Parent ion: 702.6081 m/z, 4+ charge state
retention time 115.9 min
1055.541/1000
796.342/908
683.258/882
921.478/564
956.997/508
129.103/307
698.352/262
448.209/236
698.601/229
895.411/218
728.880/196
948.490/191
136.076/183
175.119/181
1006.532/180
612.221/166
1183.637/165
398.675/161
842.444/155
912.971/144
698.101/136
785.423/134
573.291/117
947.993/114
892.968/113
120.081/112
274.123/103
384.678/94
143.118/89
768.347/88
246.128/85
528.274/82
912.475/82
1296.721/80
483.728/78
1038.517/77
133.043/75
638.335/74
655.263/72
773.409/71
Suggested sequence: AGHC(cam)DAAIVAGTNLC(cam)LKPANSLNFHR
Confidence: 99%
Error: +9.9 ppm | Explained intensity: 92% | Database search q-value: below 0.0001 | Protein match: Fatty acid synthase (A0A8R2R2F9) | Position in protein: 190-215 | Organism: Bombyx mori | Order not shown by the fragments: A1-A6, P18-N20, S21-L22, N23-H25
What each peak is: 175.12 y1 | 573.29 y4 | 773.41 y6 | 1055.54 y9 | 528.27 y9++ | 1183.64 y10 | 1296.72 y11 | 728.88 y12++ | 785.42 y13++ | 842.44 y14++ | 892.97 y15++ | 921.48 y16++ | 957.00 y17++ | 638.34 y17+++ | 1006.53 y18++ | 612.22 b6 | 683.26 b7 | 796.34 b8 | 398.68 b8++ | 895.41 b9 | 448.21 b9++ | 483.73 b10++ | 1038.52 y9-NH3 | 912.48 y16-H2O++ | 912.97 y16-NH3++ | 947.99 y17-H2O++ | 948.49 y17-NH3++ | 655.26 a7 | 768.35 a8 | 698.10 prec-H2O++++ | 698.35 prec-NH3++++ | 246.13 internal LC(cam)-CO | 274.12 internal LC(cam) | 120.08 imm. F | 133.04 imm. C(cam) | 698.60 prec-NH3++++ M+1

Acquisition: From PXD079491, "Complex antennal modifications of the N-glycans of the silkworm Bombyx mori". Biological source: Bombyx mori. Cleaved with trypsin. Measured on Q Exactive HF (HCD).